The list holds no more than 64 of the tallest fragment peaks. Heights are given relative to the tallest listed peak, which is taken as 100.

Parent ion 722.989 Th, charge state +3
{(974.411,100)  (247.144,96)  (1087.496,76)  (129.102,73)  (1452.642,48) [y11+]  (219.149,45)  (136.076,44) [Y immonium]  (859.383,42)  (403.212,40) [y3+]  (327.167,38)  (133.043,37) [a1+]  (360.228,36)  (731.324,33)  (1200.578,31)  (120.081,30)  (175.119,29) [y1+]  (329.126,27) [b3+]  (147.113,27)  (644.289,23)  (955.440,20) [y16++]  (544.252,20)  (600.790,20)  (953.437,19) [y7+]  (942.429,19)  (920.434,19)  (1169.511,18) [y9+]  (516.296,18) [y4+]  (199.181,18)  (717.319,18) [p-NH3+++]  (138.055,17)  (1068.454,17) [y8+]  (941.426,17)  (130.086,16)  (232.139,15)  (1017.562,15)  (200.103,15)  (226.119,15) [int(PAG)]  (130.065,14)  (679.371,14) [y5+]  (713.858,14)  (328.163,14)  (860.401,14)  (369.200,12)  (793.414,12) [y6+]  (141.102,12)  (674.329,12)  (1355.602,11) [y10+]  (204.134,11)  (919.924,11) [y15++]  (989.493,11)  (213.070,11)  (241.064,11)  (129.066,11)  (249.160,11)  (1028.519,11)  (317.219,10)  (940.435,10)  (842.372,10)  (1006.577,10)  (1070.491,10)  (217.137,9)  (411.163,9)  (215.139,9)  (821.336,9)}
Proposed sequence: C(+57.02)PAGSNKPWTDC(+57.02)NYLPMR (confidence 0.99)
PTMs: carbamidomethylation on C1 and carbamidomethylation on C12 | Calculated mass: 2165.9445 Da | Matched intensity: 27% | Organism: Dicentrarchus labrax | Measured neutral mass: 2165.945 Da

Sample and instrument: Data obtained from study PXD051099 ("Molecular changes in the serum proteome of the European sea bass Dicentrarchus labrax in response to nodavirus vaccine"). Organism(s): Dicentrarchus labrax. Proteolysis: trypsin. Recorded on Orbitrap Exploris 480.